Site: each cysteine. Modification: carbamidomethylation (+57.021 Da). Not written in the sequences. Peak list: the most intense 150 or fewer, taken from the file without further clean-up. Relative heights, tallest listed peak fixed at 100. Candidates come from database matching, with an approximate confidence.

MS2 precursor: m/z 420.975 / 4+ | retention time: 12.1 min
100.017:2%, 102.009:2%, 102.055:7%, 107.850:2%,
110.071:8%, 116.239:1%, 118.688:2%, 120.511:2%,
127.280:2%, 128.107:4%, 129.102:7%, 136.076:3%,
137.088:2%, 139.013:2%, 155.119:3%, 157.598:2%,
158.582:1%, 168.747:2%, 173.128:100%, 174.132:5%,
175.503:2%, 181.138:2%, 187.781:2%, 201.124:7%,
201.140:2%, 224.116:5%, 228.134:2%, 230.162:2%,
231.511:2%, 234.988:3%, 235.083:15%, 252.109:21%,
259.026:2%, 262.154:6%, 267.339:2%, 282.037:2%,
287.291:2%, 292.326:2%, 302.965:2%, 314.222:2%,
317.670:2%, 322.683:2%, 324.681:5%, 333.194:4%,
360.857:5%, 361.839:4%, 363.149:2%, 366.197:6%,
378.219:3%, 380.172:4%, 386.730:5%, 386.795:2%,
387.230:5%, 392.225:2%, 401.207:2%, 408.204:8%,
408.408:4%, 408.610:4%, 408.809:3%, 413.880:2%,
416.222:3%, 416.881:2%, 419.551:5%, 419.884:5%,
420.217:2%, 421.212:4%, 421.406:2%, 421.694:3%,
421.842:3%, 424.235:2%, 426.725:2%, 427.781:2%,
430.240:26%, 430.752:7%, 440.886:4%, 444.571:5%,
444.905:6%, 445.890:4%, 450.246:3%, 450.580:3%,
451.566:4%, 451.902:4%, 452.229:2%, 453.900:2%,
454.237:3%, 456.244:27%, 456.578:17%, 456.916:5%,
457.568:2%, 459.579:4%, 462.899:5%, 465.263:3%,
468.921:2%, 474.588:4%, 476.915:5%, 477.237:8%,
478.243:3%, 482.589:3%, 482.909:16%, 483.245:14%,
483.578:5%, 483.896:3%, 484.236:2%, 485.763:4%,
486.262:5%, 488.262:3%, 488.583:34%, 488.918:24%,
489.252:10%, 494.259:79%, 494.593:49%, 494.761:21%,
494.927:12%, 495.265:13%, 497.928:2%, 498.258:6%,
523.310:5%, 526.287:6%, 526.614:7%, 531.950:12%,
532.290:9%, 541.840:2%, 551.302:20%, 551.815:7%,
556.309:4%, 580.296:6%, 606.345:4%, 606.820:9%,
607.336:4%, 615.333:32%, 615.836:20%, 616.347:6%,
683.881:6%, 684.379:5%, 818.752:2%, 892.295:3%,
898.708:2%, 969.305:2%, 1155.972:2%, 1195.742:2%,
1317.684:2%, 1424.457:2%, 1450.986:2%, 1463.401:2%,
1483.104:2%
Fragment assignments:
230.162 y3++ +RRK
386.730 y6++ +PSE
430.240 y7++ +S
551.302 y9++ +IE
615.333 y10++ +Q
456.244 y11+++ +H
494.259 y12+++ +N
531.950 y13+++ +I
201.124 b2 +SI
452.229 b4 +NH
129.102 y1-H2O
378.219 y6-NH3++
485.763 y8-H2O++
606.820 y10-NH3++
173.128 a2
224.116 int(NH-CO)
228.134 int(IN)
252.109 int(NH)
102.055 Imm-E
110.071 Imm-H
174.132 a2 M+1
387.230 y6++ M+1
456.578 y11+++ M+1
456.916 y11+++ M+2
494.593 y12+++ M+1
494.927 y12+++ M+2
495.265 y12+++ M+3
615.836 y10++ M+1
Potential peptides:
1. SINHQIESPSERRK, 0.99
PTMs: none
Formula: C69H117N25O24
Monoisotopic mass: 1679.8703 Da
From protein: LIM and calponin homology domains-containing protein 1 (LIMCH1, Q9UPQ0)
Protein's organism: Homo sapiens
Measured neutral mass: 1679.871 Da

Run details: Organism(s): Homo sapiens. Protease for the digest: trypsin. Dissociation method: HCD.